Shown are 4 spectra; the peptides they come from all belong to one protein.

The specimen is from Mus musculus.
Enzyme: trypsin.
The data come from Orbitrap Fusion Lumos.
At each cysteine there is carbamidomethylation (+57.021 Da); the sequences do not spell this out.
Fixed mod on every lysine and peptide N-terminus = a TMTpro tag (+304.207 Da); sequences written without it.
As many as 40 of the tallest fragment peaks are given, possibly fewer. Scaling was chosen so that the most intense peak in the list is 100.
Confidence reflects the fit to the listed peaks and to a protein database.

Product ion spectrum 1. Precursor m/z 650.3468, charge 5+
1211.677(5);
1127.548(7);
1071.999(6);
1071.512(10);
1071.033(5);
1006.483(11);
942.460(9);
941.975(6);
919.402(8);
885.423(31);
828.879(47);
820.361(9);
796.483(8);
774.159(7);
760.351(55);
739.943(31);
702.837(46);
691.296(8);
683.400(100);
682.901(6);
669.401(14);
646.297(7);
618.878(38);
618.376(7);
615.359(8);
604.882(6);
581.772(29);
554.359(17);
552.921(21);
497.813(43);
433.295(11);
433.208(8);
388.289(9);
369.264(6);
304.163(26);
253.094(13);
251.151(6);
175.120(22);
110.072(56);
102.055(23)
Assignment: KQELEEILHDLESRVEEEEER
Match probability: 99%
Ions assigned: [(102.055, "Imm-E"), (110.072, "Imm-H"), (175.120, "y1"), (251.151, "internal-LH"), (253.094, "internal-HD"), (304.163, "y2"), (369.264, "b1(2+)"), (433.208, "y3"), (433.295, "b2(2+)"), (497.813, "b3(2+)"), (552.921, "y13(3+)"), (554.359, "b4(2+)"), (581.772, "y9(2+)"), (615.359, "b10(3+)"), (618.878, "b5(2+)"), (646.297, "y10(2+)"), (683.400, "b6(2+)"), (691.296, "y5"), (702.837, "y11(2+)"), (739.943, "b7(2+)"), (760.351, "y12(2+)"), (796.483, "b8(2+)"), (820.361, "y13-NH3(2+)"), (828.879, "y13(2+)"), (885.423, "y14(2+)"), (919.402, "y7"), (941.975, "y15(2+)"), (1006.483, "y16(2+)"), (1127.548, "y18(2+)")]

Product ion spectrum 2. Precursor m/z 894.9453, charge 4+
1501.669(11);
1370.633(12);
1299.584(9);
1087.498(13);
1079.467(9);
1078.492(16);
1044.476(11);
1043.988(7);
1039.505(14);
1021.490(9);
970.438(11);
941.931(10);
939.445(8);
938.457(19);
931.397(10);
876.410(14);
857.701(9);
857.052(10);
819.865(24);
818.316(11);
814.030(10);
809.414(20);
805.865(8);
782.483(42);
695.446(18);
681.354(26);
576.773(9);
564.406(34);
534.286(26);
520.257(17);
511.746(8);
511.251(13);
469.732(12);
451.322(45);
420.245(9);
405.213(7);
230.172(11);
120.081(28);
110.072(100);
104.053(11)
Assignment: DNFQETMEAMHIMGFSHEEILSMLK
Match probability: 99%
Ions assigned: [(104.053, "Imm-M"), (110.072, "Imm-H"), (120.081, "Imm-F"), (420.245, "b1"), (451.322, "y1"), (534.286, "b2"), (564.406, "y2"), (681.354, "b3"), (695.446, "y3"), (782.483, "y4"), (809.414, "b4"), (814.030, "b18(3+)"), (819.865, "b11(2+)"), (857.052, "b19(3+)"), (876.410, "b12(2+)"), (938.457, "b5"), (941.931, "b13(2+)"), (970.438, "b14(2+)"), (1021.490, "b6-H2O"), (1039.505, "b6"), (1078.492, "b16-H2O(2+)"), (1087.498, "b16(2+)"), (1299.584, "b8"), (1370.633, "b9"), (1501.669, "b10")]

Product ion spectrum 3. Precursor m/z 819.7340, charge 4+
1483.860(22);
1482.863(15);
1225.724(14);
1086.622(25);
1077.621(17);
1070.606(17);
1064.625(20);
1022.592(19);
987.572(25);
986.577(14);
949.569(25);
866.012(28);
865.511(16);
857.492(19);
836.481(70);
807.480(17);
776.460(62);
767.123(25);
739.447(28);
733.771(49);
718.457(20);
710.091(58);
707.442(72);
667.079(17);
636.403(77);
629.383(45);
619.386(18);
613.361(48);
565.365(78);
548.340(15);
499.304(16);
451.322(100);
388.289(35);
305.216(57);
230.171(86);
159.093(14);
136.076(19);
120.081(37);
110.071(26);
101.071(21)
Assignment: KMEIDLKDLEAQIEAANK
Match probability: 99%
Ions assigned: [(101.071, "Imm-Q"), (305.216, "tag ion"), (451.322, "y1"), (499.304, "b3(2+)"), (548.340, "y2-NH3"), (565.365, "y2"), (613.361, "b5(2+)"), (629.383, "b8(3+)"), (636.403, "y3"), (667.079, "b9(3+)"), (707.442, "y4"), (710.091, "b10(3+)"), (733.771, "b11(3+)"), (776.460, "b12(3+)"), (836.481, "y5"), (949.569, "y6"), (1064.625, "b10(2+)"), (1077.621, "y7"), (1225.724, "b5")]

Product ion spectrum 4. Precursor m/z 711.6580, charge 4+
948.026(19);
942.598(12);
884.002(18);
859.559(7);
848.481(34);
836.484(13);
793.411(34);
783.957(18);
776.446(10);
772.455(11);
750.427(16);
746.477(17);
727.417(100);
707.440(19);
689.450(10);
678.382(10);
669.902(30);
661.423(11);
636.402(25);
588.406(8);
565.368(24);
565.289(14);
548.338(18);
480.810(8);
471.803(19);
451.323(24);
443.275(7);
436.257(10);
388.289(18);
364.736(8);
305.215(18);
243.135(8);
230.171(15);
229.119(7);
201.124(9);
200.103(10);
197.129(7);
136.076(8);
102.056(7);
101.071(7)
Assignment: MEIDLKDLEAQIEAANK
Match probability: 99%
Ions assigned: [(101.071, "Imm-Q"), (102.056, "Imm-E"), (200.103, "internal-AQ"), (201.124, "internal-ID-CO"), (229.119, "internal-ID"), (243.135, "internal-EI"), (305.215, "tag ion"), (436.257, "b1"), (451.323, "y1"), (548.338, "y2-NH3"), (565.368, "y2"), (636.402, "y3"), (661.423, "internal-DLK"), (669.902, "b6(2+)"), (678.382, "b3"), (707.440, "y4"), (727.417, "b7(2+)"), (776.446, "internal-DLKD"), (783.957, "b8(2+)"), (793.411, "b4"), (836.484, "y5"), (848.481, "b9(2+)"), (884.002, "b10(2+)"), (948.026, "b11(2+)")]

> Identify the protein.
Myosin-10 (Myh10, Q61879).